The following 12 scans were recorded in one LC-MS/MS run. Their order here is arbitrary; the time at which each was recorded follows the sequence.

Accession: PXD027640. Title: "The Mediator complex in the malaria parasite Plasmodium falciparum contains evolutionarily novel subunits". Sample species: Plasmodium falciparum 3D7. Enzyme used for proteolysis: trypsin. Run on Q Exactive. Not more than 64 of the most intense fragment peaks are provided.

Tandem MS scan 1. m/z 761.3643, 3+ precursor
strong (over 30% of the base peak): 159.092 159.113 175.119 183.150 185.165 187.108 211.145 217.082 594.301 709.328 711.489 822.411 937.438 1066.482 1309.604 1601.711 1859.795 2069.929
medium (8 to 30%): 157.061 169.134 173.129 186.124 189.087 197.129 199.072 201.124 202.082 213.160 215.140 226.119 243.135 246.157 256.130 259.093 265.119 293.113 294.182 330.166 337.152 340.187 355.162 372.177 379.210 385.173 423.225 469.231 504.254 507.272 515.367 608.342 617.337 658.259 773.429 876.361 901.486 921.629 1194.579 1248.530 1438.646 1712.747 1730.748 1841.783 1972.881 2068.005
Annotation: 175.119 y1 +R; 379.210 y3 +GF; 507.272 y4 +Q; 594.301 y5 +S; 709.328 y6 +D; 822.411 y7 +I; 937.438 y8 +D; 1066.482 y9 +E; 1194.579 y10 +K; 1309.604 y11 +D; 1438.646 y12 +E; 1601.711 y13 +Y; 1730.748 y14 +E; 1859.795 y15 +E; 1972.881 y16 +L; 2069.929 y17 +P; 213.160 b2 +LV; 1712.747 y14-H2O; 1841.783 y15-H2O; 185.165 a2; 169.134 internal VP-CO; 183.150 internal PL-CO; 197.129 internal VP; 211.145 internal PL; 215.140 internal LE-CO; 243.135 internal LE; 259.093 internal EE; 265.119 internal EY-CO; 293.113 internal EY; 340.187 internal PLE; 372.177 internal LEE; 469.231 internal PLEE
Interpretation: LVPLEEYEDKEDIDSQGFR (confidence 0.99)
RT (min): 35.5

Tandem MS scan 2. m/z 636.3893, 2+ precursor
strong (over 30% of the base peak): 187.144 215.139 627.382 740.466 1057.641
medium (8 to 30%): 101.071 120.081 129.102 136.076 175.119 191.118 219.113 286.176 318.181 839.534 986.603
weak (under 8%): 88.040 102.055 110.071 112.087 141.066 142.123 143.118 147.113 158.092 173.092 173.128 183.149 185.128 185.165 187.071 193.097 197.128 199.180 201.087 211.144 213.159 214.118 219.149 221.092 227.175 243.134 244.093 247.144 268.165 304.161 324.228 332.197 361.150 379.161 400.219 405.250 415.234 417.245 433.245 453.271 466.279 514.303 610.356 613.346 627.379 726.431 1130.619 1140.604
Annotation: 175.119 y1 +R; 304.161 y2 +E; 417.245 y3 +L; 627.382 y5 +PI; 740.466 y6 +L; 839.534 y7 +V; 986.603 y8 +F; 1057.641 y9 +A; 215.139 b2 +TL; 286.176 b3 +A; 433.245 b4 +F; 158.092 y1-NH3; 400.219 y3-NH3; 610.356 y5-NH3; 197.128 b2-H2O; 268.165 b3-H2O; 415.234 b4-H2O; 514.303 b5-H2O; 187.144 a2; 405.250 a4; 183.149 internal LP-CO; 185.128 internal LA; 185.165 internal VL-CO; 191.118 internal AF-CO; 199.180 internal IL-CO; 211.144 internal LP; 213.159 internal VL; 219.113 internal AF; 219.149 internal FV-CO; 227.175 internal IL; 243.134 internal LE; 247.144 internal FV; 318.181 internal AFV; 324.228 internal LPI; 332.197 internal LAF; 453.271 internal PILE; 102.055 E immonium; 112.087 R-NH3 immonium; 120.081 F immonium
Interpretation: TLAFVLPILER (confidence 0.99)
RT (min): 46.7

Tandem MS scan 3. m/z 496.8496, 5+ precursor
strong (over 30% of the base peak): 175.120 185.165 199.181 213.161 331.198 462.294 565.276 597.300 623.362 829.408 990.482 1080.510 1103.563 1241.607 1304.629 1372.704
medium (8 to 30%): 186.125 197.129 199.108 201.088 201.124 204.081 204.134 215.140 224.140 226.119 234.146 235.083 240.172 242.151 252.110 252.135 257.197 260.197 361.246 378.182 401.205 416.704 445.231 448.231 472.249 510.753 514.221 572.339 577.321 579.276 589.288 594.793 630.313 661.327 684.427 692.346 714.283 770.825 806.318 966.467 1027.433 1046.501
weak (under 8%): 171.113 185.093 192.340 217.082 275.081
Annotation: 260.197 y2 +IK; 361.246 y3 +T; 462.294 y4 +T; 577.321 y5 +D; 692.346 y6 +D; 829.408 y7 +H; 966.467 y8 +H; 1080.510 y9 +N; 597.300 y10^2 +I; 661.327 y11^2 +Q; 257.197 b2 +KK; 572.339 b5 +DVT; 1046.501 b9; 1304.629 y11-NH3; 240.172 b2-NH3
Interpretation: KKDVTNC(cam)AEIQINHHDDTTIK (confidence 0.99)
RT (min): 9.5

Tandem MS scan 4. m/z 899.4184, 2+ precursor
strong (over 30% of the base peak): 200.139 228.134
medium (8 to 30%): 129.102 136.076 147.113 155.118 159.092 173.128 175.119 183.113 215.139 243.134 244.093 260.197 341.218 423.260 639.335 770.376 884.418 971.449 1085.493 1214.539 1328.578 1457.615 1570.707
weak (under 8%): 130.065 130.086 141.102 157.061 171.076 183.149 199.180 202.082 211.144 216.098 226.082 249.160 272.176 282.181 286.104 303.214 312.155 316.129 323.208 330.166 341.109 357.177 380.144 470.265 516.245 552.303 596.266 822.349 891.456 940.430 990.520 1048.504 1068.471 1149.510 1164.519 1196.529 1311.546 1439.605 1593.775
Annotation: 147.113 y1 +K; 260.197 y2 +I; 423.260 y3 +Y; 552.303 y4 +E; 639.335 y5 +S; 770.376 y6 +M; 884.418 y7 +N; 971.449 y8 +S; 1085.493 y9 +N; 1214.539 y10 +E; 1328.578 y11 +N; 1457.615 y12 +E; 1570.707 y13 +L; 228.134 b2 +NI; 341.218 b3 +L; 470.265 b4 +E; 129.102 y1-H2O; 130.086 y1-NH3; 1068.471 y9-NH3; 1196.529 y10-H2O; 1311.546 y11-NH3; 1439.605 y12-H2O; 323.208 b3-H2O; 200.139 a2; 202.082 internal NS; 215.139 internal LE-CO; 216.098 internal EN-CO; 226.082 internal EN-H2O; 243.134 internal LE; 244.093 internal EN; 357.177 internal LEN; 380.144 internal SEY; 136.076 Y immonium
Interpretation: NILENENSNMSEYIK (confidence 0.99)
RT (min): 33.8

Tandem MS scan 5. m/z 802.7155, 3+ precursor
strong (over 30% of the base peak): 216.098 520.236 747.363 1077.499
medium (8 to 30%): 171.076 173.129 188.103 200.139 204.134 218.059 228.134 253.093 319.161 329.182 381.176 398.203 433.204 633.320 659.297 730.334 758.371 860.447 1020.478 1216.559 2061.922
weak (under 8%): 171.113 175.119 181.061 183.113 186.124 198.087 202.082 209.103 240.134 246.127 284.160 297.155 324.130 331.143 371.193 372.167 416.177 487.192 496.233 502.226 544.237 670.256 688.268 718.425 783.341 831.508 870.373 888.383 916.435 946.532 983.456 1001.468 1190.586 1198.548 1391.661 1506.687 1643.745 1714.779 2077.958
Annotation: 204.134 y2 +GK; 319.161 y3 +D; 433.204 y4 +N; 520.236 y5 +S; 633.320 y6 +L; 747.363 y7 +N; 860.447 y8 +I; 1020.478 y9 +C(cam); 1077.499 y10 +G; 1190.586 y11 +I; 1391.661 y13 +NS; 1506.687 y14 +D; 1643.745 y15 +H; 1714.779 y16 +A; 2077.958 y19 +SIY; 216.098 b2 +TN; 329.182 b3 +L; 1216.559 b11; 186.124 y2-H2O; 416.177 y4-NH3; 502.226 y5-H2O; 730.334 y7-NH3; 198.087 b2-H2O; 398.203 b4-H2O; 1198.548 b11-H2O; 188.103 a2; 171.113 internal IG; 200.139 internal NL-CO; 202.082 internal NS; 209.103 internal AH; 218.059 internal GC(cam); 228.134 internal NL; 253.093 internal HD; 324.130 internal AHD; 331.143 internal IGC(cam); 372.167 internal YAH; 487.192 internal YAHD
Interpretation: TNLSIYAHDNSIGC(cam)INLSNDGK (confidence 0.99)
RT (min): 34.0

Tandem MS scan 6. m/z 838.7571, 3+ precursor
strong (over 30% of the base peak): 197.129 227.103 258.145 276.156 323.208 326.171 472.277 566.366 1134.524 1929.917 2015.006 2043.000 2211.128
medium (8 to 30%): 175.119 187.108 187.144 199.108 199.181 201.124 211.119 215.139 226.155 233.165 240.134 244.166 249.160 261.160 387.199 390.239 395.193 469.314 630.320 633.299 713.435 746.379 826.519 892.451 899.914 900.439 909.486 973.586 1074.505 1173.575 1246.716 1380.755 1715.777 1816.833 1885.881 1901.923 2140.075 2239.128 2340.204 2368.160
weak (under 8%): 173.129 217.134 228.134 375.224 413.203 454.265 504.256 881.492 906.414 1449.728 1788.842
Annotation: 276.156 y2 +EK; 375.224 y3 +V; 472.277 y4 +P; 1380.755 y11; 504.256 b4; 633.299 b5 +E; 746.379 b6 +L; 906.414 b7 +C(cam); 1134.524 b9 +ID; 1715.777 b13; 1816.833 b14 +T; 1929.917 b15 +L; 2043.000 b16 +I; 2239.128 b18 +PV; 2368.160 b19 +E; 258.145 y2-H2O; 454.265 y4-H2O; 211.119 b2-NH3; 899.914 b14-H2O^2; 1788.842 a14; 1901.923 a15; 2015.006 a16; 2211.128 a18; 187.144 internal TL-CO; 197.129 internal PV; 215.139 internal TL; 326.171 internal PVE
Interpretation: ARFEELC(cam)IDYFRDTLIPVEK (confidence 0.99)
RT (min): 42.7

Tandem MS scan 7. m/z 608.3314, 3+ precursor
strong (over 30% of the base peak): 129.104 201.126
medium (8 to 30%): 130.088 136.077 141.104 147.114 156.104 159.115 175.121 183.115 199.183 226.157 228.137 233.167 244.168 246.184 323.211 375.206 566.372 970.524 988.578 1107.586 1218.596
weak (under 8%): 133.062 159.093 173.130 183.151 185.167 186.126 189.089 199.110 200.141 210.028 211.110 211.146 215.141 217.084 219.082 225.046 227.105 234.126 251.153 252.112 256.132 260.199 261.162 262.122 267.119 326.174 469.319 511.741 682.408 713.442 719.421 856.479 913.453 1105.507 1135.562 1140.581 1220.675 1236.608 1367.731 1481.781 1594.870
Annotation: 147.114 y1 +K; 246.184 y2 +V; 719.421 y6; 856.479 y7 +H; 970.524 y8 +N; 1107.586 y9 +H; 1220.675 y10 +L; 1367.731 y11 +F; 1481.781 y12 +N; 1594.870 y13 +L; 129.104 y1-H2O; 130.088 y1-NH3; 211.110 b2-H2O; 1218.596 b10-NH3; 201.126 a2; 375.206 internal LNF
Interpretation: DILNFLHNHMQTIVK (confidence 0.90)
RT (min): 41.2

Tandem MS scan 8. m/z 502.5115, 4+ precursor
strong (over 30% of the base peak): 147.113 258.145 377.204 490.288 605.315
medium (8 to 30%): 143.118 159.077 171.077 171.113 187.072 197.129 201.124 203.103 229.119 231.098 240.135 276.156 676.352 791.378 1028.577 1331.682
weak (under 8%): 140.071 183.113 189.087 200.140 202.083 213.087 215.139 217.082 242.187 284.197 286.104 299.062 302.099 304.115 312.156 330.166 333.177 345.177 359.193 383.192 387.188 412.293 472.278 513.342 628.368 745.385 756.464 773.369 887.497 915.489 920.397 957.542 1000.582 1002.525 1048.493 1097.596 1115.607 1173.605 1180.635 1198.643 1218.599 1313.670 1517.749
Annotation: 147.113 y1 +K; 276.156 y2 +E; 377.204 y3 +T; 490.288 y4 +I; 605.315 y5 +D; 676.352 y6 +A; 791.378 y7 +D; 171.113 b2 +IG; 284.197 b3 +L; 412.293 b4 +K; 513.342 b5 +T; 628.368 b6 +D; 756.464 b7 +K; 957.542 b9 +NS; 1028.577 b10 +A; 1115.607 b11 +S; 1331.682 b13 +TD; 1517.749 b15 +AD; 258.145 y2-H2O; 359.193 y3-H2O; 472.278 y4-H2O; 330.166 y6-NH3^2; 773.369 y7-H2O; 387.188 y7-H2O^2; 1097.596 b11-H2O; 1198.643 b12-H2O; 1313.670 b13-H2O; 143.118 a2; 1000.582 a10; 159.077 internal SA; 171.077 internal ST-H2O; 187.072 internal DA; 189.087 internal ST; 197.129 internal IT-H2O; 201.124 internal DI-CO; 202.083 internal NS; 203.103 internal TE-CO; 213.087 internal TE-H2O; 215.139 internal IT; 217.082 internal TD; 229.119 internal DI; 231.098 internal TE; 242.187 internal LK; 286.104 internal STD-H2O; 302.099 internal DAD; 304.115 internal STD; 345.177 internal KTD
Interpretation: IGLKTDKNSASTDADITEK (confidence 0.99)
RT (min): 10.9

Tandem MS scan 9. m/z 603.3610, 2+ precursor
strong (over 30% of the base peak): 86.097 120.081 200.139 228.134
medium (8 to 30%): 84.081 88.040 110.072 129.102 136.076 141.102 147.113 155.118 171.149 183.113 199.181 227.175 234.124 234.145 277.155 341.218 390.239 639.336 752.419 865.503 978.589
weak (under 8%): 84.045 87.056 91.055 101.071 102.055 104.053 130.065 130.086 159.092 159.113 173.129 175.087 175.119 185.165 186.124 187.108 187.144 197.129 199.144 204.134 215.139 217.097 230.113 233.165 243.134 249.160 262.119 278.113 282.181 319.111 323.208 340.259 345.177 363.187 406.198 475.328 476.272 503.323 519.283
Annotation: 147.113 y1 +K; 234.145 y2 +S; 363.187 y3 +E; 476.272 y4 +L; 639.336 y5 +Y; 752.419 y6 +L; 865.503 y7 +L; 978.589 y8 +I; 228.134 b2 +NI; 341.218 b3 +I; 129.102 y1-H2O; 130.086 y1-NH3; 345.177 y3-H2O; 323.208 b3-H2O; 87.056 a1; 200.139 a2; 199.181 internal II-CO; 215.139 internal LE-CO; 227.175 internal II; 243.134 internal LE; 249.160 internal LY-CO; 277.155 internal LY; 340.259 internal IIL; 390.239 internal LLY; 406.198 internal YLE; 503.323 internal ILLY; 519.283 internal LYLE; 84.045 E-H2O immonium; 84.081 K-NH3 immonium; 86.097 L/I immonium; 102.055 E immonium; 136.076 Y immonium
Interpretation: NIILLYLESK (confidence 0.99)
RT (min): 43.4

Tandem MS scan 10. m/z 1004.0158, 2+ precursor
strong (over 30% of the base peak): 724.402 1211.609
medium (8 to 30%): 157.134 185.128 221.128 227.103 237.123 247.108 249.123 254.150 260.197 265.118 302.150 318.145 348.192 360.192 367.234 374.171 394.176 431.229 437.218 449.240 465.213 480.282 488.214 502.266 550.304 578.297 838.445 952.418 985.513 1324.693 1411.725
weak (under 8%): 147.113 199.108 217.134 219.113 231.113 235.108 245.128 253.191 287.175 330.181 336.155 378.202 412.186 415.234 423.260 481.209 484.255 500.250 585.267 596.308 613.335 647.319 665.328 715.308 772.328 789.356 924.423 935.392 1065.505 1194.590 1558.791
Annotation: 147.113 y1 +K; 260.197 y2 +L; 423.260 y3 +Y; 480.282 y4 +G; 724.402 y6 +PF; 838.445 y7 +N; 985.513 y8 +F; 1211.609 y10 +PE; 1324.693 y11 +L; 1411.725 y12 +S; 1558.791 y13 +F; 185.128 b2 +AL; 348.192 b3 +Y; 449.240 b4 +T; 596.308 b5 +F; 1194.590 y10-NH3; 330.181 b3-H2O; 431.229 b4-H2O; 578.297 b5-H2O; 665.328 b6-H2O; 157.134 a2; 199.108 internal PE-CO; 217.134 internal PF-CO; 221.128 internal TF-CO; 227.103 internal PE; 231.113 internal TF-H2O; 235.108 internal FS; 237.123 internal YT-CO; 245.128 internal PF; 247.108 internal YT-H2O; 249.123 internal TF; 265.118 internal YT; 302.150 internal PFG; 318.145 internal TFS-H2O; 336.155 internal TFS; 360.192 internal LYT-H2O; 374.171 internal PEF; 378.202 internal LYT; 394.176 internal YTF-H2O; 412.186 internal YTF; 465.213 internal PFGY; 488.214 internal PEFN; 585.267 internal PEFNP
Interpretation: ALYTFSLPEFNPFGYLK (confidence 0.99)
RT (min): 50.7

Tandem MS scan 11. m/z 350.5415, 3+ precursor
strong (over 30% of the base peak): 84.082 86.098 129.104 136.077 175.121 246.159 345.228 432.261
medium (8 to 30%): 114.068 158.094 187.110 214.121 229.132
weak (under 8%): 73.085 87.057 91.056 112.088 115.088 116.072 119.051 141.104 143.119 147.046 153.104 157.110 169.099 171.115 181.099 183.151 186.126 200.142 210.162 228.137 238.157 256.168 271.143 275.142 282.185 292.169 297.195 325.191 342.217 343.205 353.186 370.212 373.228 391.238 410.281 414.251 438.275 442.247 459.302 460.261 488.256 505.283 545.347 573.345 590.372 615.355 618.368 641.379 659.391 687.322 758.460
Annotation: 175.121 y1 +R; 246.159 y2 +A; 345.228 y3 +V; 432.261 y4 +S; 545.347 y5 +L; 659.391 y6 +N; 758.460 y7 +V; 292.169 b2 +YK; 391.238 b3 +V; 505.283 b4 +N; 618.368 b5 +L; 157.110 y1-H2O; 158.094 y1-NH3; 229.132 y2-NH3; 414.251 y4-H2O; 641.379 y6-H2O; 275.142 b2-NH3; 373.228 b3-H2O; 488.256 b4-NH3; 590.372 a5; 143.119 internal VA-CO; 169.099 internal SV-H2O; 171.115 internal VA; 186.126 internal VN-CO; 187.110 internal SV; 200.142 internal NL-CO; 214.121 internal VN; 228.137 internal NL; 342.217 internal KVN; 84.082 K-NH3 immonium; 86.098 L/I immonium; 87.057 N immonium; 112.088 R-NH3 immonium; 136.077 Y immonium
Interpretation: YKVNLSVAR (confidence 0.98)
RT (min): 13.4

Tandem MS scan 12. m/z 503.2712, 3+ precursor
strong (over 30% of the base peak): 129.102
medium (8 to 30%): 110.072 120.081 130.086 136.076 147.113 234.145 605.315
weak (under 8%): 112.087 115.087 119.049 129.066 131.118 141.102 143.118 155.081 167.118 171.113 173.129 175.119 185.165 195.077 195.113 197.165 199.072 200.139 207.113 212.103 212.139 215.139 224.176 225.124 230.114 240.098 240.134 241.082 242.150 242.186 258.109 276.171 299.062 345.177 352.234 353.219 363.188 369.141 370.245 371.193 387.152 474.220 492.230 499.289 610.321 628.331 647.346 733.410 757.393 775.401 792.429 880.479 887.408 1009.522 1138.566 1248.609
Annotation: 147.113 y1 +K; 234.145 y2 +S; 363.188 y3 +E; 492.230 y4 +E; 605.315 y5 +L; 733.410 y6 +K; 880.479 y7 +F; 1009.522 y8 +E; 1138.566 y9 +E; 242.186 b2 +KL; 370.245 b3 +Q; 499.289 b4 +E; 628.331 b5 +E; 775.401 b6 +F; 129.102 y1-H2O; 130.086 y1-NH3; 345.177 y3-H2O; 474.220 y4-H2O; 1248.609 y10-H2O; 224.176 b2-H2O; 352.234 b3-H2O; 353.219 b3-NH3; 610.321 b5-H2O; 757.393 b6-H2O; 230.114 internal QE-CO; 240.098 internal QE-H2O; 242.150 internal LQ; 258.109 internal QE; 276.171 internal FK; 369.141 internal QEE-H2O; 371.193 internal LQE; 387.152 internal QEE; 120.081 F immonium
Interpretation: KLQEEFKLEESK (confidence 0.99)
RT (min): 12.9